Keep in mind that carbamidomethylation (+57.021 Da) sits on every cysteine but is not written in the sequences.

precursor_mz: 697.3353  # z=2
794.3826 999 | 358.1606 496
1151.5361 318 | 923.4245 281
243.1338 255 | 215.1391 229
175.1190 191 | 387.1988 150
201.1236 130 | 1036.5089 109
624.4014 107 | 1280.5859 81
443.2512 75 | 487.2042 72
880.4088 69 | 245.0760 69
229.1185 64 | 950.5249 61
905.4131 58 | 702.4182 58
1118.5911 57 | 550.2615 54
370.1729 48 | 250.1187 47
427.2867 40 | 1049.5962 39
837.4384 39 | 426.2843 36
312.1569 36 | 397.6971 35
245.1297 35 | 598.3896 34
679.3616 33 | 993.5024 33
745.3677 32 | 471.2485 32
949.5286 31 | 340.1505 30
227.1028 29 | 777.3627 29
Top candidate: IEDIEPFYPDR
Estimated confidence: 99%
Molecular formula: C64H92N14O21
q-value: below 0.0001
Organism: Aquifex aeolicus
Peaks accounted for: y1+ at 175.1190, internal-DI-CO at 201.1236, a2+ at 215.1391, internal-EP at 227.1028, internal-DI at 229.1185, b2+ at 243.1338, internal-ED at 245.0760, internal-PF at 245.1297, b3-H2O+ at 340.1505, b3+ at 358.1606, y3-NH3+ at 370.1729, y3+ at 387.1988, y6++ at 397.6971, a4+ at 443.2512, b4+ at 471.2485, internal-EDIE at 487.2042, y4+ at 550.2615, y6-NH3+ at 777.3627, y6+ at 794.3826, y7-H2O+ at 905.4131, y7+ at 923.4245, y8+ at 1036.5089, y9+ at 1151.5361, y10+ at 1280.5859

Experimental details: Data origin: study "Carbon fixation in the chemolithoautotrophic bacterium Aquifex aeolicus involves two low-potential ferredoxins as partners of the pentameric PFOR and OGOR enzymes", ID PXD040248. This sample is of Aquifex aeolicus origin. Recorded for this sample: strain: VF5; material: cells; medium: SME mineral medium with thiosulfate under H2/CO2; time: late exponential phase; extract: total protein extract (5% SDS), S-Trap digestion. The digestion used trypsin. Recorded with HCD fragmentation (instrument: Q Exactive).